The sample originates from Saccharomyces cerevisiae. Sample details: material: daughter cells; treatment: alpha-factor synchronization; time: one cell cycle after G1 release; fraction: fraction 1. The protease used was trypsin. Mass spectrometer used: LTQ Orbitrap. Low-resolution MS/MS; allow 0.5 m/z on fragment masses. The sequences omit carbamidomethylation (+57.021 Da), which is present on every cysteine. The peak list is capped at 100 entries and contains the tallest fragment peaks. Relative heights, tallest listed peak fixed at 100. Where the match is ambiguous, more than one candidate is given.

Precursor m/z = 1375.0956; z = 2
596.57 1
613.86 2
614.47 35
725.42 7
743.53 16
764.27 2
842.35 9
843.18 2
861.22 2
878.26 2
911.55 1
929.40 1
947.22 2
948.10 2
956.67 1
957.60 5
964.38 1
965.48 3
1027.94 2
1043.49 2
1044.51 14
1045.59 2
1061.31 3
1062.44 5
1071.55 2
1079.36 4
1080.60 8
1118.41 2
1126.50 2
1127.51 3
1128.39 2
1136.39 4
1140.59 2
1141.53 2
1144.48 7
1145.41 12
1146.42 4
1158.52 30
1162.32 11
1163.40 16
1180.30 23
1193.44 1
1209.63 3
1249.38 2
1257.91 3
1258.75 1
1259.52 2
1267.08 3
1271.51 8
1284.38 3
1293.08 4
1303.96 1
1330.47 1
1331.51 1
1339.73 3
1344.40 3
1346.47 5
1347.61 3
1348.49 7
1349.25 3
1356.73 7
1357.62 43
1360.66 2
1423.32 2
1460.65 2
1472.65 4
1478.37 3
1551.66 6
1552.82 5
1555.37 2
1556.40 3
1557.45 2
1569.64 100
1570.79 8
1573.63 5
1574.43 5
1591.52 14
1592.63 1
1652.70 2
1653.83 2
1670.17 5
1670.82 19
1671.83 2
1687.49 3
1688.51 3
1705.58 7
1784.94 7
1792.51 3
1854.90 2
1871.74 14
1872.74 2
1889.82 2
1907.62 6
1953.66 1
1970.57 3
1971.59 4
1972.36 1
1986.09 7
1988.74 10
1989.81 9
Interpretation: TDDEESSNSNTPSNINSDVEPIEQK
Estimated confidence: near certain, 99%
Competing matches: none in contention
PTMs: none
Molecular formula: C109H173N31O52
Mass error: -2.9 ppm
Explained intensity: 71%
Bond coverage: 17 of 24
Source protein: M-phase phosphoprotein 6 homolog (MPP6, P53725)
Location: 26-50
Organism: Saccharomyces cerevisiae
Precursor neutral mass: 2748.177 Da
Residues the ladder does not order: T1-D2, S13-N14, P21-K25
What each peak is:
mz,ion
614.47,y5
743.53,y6
842.35,y7
957.60,y8
1044.51,y9
1158.52,y10
1271.51,y11
1472.65,y13
1569.64,y14
1670.82,y15
1784.94,y16
1871.74,y17
1986.09,y18
1080.60,y20²⁺
1145.41,y21²⁺
1209.63,y22²⁺
1267.08,y23²⁺
965.48,b9
1079.36,b10
1180.30,b11
1478.37,b14
1591.52,b15
1705.58,b16
1792.51,b17
1907.62,b18
725.42,y6-H2O
1140.59,y10-H2O
1551.66,y14-H2O
947.22,b9-H2O
1061.31,b10-H2O
1062.44,b10-NH3
1162.32,b11-H2O
1163.40,b11-NH3
1259.52,b12-H2O
1346.47,b13-H2O
1573.63,b15-H2O
1687.49,b16-H2O
1889.82,b18-H2O
1988.74,b19-H2O
843.18,y7 M+1
1045.59,y9 M+1
1347.61,b13-H2O M+1
1570.79,y14 M+1
1592.63,b15 M+1
1671.83,y15 M+1
1872.74,y17 M+1